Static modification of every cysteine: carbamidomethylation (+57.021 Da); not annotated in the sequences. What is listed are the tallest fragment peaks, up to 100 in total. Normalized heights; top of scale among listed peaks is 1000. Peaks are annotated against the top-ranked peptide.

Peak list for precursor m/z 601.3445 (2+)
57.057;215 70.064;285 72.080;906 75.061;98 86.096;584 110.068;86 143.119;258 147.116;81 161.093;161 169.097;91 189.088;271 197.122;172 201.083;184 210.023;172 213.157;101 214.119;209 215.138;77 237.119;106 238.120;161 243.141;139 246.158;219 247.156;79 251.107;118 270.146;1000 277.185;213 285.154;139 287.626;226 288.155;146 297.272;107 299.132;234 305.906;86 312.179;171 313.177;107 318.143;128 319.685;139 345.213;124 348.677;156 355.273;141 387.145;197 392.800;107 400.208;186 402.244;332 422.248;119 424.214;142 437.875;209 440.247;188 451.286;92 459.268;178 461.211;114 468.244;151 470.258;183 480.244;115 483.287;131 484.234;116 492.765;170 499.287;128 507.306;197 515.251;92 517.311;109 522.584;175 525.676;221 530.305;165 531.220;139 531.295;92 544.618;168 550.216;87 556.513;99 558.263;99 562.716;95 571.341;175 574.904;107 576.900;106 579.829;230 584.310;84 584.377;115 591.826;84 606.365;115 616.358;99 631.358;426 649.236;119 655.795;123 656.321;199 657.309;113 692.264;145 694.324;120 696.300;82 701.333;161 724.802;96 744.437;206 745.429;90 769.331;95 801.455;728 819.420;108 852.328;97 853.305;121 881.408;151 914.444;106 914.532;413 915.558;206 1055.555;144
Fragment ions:
b3-H2O: 270.146
V immonium: 72.080
y9: 801.455
L/I immonium: 86.096
y7: 631.358
y10: 914.532
y4: 402.244
b2: 189.088
y2: 246.158
int(GGV): 214.119
y8: 744.437
y11(2+): 507.306
b5-H2O: 440.247
y5: 459.268
b6: 571.341
y6: 530.305
a2: 161.093
b3: 288.155
int(AGGV): 285.154
Plausible peptides:
* TSVIGITAGGVAR - 0.90
PTMs: none
Chemical formula: C51H92N16O17
Mass error: -6.8 ppm
Matched intensity: 38%
Bonds covered: 9 of 12
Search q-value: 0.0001

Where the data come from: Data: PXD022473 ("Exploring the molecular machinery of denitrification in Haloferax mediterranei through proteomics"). Organism of origin: Haloferax mediterranei ATCC 33500. Sample conditions: strain: R-4 (ATCC 33500); material: membrane fraction (detergent micelles); genotype: wild type; treatment: anaerobic with 50 mM nitrate (denitrifying); time: 6 days anaerobic incubation; medium: 20% salt water with 0.5% yeast extract; extract: Triton X-100 solubilised membrane proteins; method: reversed-phase peptide LC, positive ESI QTOF, Auto MS/MS. The digest was prepared with trypsin. Method used for fragmentation: CID.